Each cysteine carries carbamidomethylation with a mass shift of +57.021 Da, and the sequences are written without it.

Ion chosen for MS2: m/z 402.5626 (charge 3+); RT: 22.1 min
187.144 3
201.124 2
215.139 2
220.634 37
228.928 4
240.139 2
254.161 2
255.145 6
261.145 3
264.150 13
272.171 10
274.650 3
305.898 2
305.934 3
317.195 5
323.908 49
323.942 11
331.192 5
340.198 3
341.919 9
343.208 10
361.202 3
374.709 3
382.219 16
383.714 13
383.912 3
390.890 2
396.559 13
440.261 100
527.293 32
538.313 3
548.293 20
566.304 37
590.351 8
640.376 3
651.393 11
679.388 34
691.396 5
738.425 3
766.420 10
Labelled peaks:
y2: 272.17
y3: 343.21
y4: 440.26
y4++: 220.63
y5: 527.29
y5++: 264.15
y6: 640.38
b2: 254.16
b4: 382.22
b5++: 240.14
b6: 566.30
b7: 679.39
b7++: 340.20
b8: 766.42
b8++: 383.71
y2-NH3: 255.15
b6-H2O: 548.29
b6-H2O++: 274.65
b7-H2O++: 331.19
b8-H2O++: 374.71
a6: 538.31
a7: 651.39
a8: 738.43
prec-H2O+++: 396.56
SL internal: 201.12
Leading candidate: RPGAPSLSPAPR
P(correct): 0.99
Close rivals: none found
Calculated monoisotopic mass: 1204.6677 Da; Mass error: -1.4 ppm; Precursor neutral mass: 1204.666 Da

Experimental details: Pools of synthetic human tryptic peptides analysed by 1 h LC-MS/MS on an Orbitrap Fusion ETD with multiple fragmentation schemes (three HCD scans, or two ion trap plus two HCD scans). Conditions of this sample: run type: standard. Fragmentation type: HCD. The peptides are synthetic standards.